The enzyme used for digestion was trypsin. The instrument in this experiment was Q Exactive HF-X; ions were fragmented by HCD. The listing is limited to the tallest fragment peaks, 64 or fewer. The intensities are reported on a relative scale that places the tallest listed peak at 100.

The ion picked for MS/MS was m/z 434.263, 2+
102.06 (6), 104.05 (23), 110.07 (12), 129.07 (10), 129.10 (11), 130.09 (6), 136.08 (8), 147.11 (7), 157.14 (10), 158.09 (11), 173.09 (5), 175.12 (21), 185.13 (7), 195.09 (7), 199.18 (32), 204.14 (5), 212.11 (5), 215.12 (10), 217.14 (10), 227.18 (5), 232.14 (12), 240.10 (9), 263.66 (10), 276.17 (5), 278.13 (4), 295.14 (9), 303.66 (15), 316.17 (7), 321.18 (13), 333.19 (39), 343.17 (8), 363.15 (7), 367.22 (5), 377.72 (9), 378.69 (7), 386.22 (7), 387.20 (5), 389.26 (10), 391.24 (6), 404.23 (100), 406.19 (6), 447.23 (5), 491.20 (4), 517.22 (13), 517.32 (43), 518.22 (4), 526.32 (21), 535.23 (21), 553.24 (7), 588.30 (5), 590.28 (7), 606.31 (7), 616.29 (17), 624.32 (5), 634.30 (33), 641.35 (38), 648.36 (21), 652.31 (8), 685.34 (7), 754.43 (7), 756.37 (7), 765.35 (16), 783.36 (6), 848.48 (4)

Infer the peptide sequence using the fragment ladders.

Neutral mass 866.511 Da (precursor m/z 434.263, 2+).

y fragments, read from the C-terminus, starting with one water and one proton (19.018):
y1 175.12: +156.10 = R
y2 276.17: +101.05 = T
y3 389.26: +113.09 = L/I
y4 526.32: +137.06 = H
y5 641.35: +115.03 = D
y6 754.43: +113.08 = L/I
Subtract the last y ion from the whole peptide (MH+): 113.09 = L/I

LIDHLTR, calculated mass 866.497 Da, is the peptide that was matched. These steps cannot tell L from I.

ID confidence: 99%
Annotated peaks:
110.07,imm. H
158.09,y1-NH3
175.12,y1
199.18,a2
227.18,b2
263.66,y4++
276.17,y2
321.18,y5++
377.72,y6++
389.26,y3
526.32,y4
624.32,y5-NH3
641.35,y5
754.43,y6